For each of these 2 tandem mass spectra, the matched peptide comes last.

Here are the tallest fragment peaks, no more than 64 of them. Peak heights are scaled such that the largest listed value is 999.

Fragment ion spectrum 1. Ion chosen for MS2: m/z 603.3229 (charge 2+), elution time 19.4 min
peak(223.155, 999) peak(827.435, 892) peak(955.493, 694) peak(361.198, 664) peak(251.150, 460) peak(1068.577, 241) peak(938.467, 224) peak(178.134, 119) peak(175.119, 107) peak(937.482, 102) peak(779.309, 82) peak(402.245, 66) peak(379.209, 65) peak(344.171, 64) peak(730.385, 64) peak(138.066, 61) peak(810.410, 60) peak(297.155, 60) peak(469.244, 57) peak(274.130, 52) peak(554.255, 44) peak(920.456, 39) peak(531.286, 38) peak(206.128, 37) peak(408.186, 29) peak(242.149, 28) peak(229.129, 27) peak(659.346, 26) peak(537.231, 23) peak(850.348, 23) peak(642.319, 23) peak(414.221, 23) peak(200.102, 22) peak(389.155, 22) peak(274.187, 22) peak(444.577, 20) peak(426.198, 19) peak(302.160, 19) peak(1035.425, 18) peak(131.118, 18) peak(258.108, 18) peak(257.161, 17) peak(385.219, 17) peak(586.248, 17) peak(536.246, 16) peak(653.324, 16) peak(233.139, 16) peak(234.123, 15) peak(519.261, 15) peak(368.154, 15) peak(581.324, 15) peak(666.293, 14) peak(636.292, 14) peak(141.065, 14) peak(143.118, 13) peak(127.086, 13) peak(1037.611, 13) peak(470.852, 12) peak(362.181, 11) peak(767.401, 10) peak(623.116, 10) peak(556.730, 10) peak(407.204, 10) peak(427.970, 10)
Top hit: HIQPAQEQVR, almost certain, 99%
Molecular formula: C51H84N18O16
Calculated mass: 1204.6313 Da
Backbone bonds with an ion: 9 of 9
Residues whose order the peaks leave open: none
Assigned peaks:
m/z 175.119: y1
m/z 200.102: int(AQ)
m/z 223.155: a2
m/z 233.139: b2-18
m/z 242.149: int(IQ)
m/z 251.150: b2
m/z 257.161: y2-17
m/z 258.108: int(QE)
m/z 274.187: y2
m/z 297.155: int(QPA)
m/z 361.198: b3-18
m/z 362.181: b3-17
m/z 379.209: b3
m/z 385.219: y3-17
m/z 402.245: y3
m/z 414.221: y7^2
m/z 426.198: int(PAQE)
m/z 469.244: y8-18^2
m/z 531.286: y4
m/z 554.255: int(PAQEQ)
m/z 642.319: y5-17
m/z 653.324: int(PAQEQV)
m/z 659.346: y5
m/z 730.385: y6
m/z 810.410: y7-17
m/z 827.435: y7
m/z 937.482: y8-18
m/z 938.467: y8-17
m/z 955.493: y8
m/z 1068.577: y9

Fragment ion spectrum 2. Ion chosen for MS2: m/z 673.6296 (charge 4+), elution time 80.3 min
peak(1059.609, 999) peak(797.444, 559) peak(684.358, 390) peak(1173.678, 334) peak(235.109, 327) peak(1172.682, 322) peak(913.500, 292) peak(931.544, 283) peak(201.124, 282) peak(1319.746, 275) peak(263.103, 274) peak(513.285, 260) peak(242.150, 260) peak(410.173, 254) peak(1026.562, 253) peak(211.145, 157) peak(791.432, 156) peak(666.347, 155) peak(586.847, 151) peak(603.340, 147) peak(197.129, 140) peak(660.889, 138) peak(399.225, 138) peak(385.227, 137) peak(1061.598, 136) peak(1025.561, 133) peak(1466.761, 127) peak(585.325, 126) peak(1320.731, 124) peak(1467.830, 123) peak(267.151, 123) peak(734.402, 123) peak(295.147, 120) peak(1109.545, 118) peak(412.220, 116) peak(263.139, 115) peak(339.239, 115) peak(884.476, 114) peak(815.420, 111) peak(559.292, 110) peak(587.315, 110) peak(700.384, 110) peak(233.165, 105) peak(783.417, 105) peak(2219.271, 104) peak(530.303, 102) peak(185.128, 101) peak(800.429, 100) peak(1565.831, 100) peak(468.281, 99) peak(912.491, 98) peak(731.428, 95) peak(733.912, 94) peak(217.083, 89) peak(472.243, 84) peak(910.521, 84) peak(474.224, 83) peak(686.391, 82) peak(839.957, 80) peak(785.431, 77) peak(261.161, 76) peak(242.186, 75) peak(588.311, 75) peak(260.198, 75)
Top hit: SLPIKESEIIDFFLGASLKDEVLK, highly likely, 90%
Molecular formula: C125H203N27O38
Calculated mass: 2690.4782 Da
Backbone bonds with an ion: 11 of 23
Residues whose order the peaks leave open: S1-L2, P3-E8, G15-A16, S17-L18, D20-V22, L23-K24
Assigned peaks:
m/z 201.124: b2
m/z 242.150: int(LGA)
m/z 242.186: y2-18
m/z 260.198: y2
m/z 339.239: int(PIK)
m/z 410.173: int(DFF)
m/z 468.281: int(PIKE)
m/z 472.243: int(KDEV)
m/z 530.303: y10^2
m/z 585.325: y5-18
m/z 586.847: y11^2
m/z 603.340: y5
m/z 684.358: int(PIKESE)
m/z 731.428: y6
m/z 733.912: y13^2
m/z 791.432: y14^2
m/z 884.476: b8
m/z 931.544: y8
m/z 1059.609: y10
m/z 1172.682: y11
m/z 1173.678: y11+i
m/z 1319.746: y12

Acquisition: Biological source: Homo sapiens. Tandem mass spectra were obtained by HCD.